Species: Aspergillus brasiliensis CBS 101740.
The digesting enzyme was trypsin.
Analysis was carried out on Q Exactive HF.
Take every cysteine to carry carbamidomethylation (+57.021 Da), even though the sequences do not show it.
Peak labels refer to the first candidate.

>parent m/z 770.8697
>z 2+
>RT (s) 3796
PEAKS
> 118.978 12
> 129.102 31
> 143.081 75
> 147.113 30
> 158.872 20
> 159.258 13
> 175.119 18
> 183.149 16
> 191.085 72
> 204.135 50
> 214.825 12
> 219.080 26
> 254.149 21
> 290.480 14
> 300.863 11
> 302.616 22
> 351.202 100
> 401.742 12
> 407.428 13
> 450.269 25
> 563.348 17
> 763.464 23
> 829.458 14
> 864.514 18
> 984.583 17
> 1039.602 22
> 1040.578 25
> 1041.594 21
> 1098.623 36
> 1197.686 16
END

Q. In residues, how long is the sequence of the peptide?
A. 14 residues in total.

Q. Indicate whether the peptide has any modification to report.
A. No reportable modification.

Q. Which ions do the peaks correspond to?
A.
y1 147.113
y2 204.135
y3 351.202
y4 450.269
y5 563.348
y7 763.464
y8 864.514
b2 219.080
y1-H2O 129.102
a2 191.085

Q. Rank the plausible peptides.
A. SMDNDNTSLLVFGK
Probability correct: 99%

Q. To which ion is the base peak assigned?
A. Assignment for m/z 351.202: y3, i.e. the last 3 residues (FGK), charge 1+.

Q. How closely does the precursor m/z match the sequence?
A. m/z (calc) = 770.8692; error = +0.6 ppm.

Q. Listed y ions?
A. y1, y2, y3, y4, y5, y7 and y8.

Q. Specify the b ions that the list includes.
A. b2.